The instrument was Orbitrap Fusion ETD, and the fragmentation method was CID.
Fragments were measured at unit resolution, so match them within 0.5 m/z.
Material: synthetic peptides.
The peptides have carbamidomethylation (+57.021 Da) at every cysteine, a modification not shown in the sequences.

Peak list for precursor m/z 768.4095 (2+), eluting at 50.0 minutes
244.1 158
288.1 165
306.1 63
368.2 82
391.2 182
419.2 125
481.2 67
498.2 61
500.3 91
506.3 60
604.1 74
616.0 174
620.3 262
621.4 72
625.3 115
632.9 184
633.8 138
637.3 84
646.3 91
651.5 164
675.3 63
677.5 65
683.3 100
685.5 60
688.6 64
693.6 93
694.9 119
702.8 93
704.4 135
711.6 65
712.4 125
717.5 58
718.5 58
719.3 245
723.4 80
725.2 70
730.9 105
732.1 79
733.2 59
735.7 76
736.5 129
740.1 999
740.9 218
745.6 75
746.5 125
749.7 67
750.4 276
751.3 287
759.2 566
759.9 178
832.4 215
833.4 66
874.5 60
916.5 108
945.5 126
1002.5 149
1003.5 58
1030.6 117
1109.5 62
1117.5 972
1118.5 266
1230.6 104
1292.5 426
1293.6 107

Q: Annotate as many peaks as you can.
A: y2 +PK (244.1), y3 +F (391.2), y6 +SKL (719.3), y7 +L (832.4), y8 +L (945.5), y12^2+ (711.6), b6 (704.4), b11 (1292.5), a10 (1117.5), prec-18^2+ (759.2), y7 isotope (833.4), b11 isotope (1293.6)

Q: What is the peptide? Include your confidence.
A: NMEESLLSKLFPK
Confidence: almost certain

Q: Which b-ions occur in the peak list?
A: b6 and b11.

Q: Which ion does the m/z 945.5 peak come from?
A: m/z 945.5 is assigned as y8, that is, the last 8 residues (LLSKLFPK), charge 1+.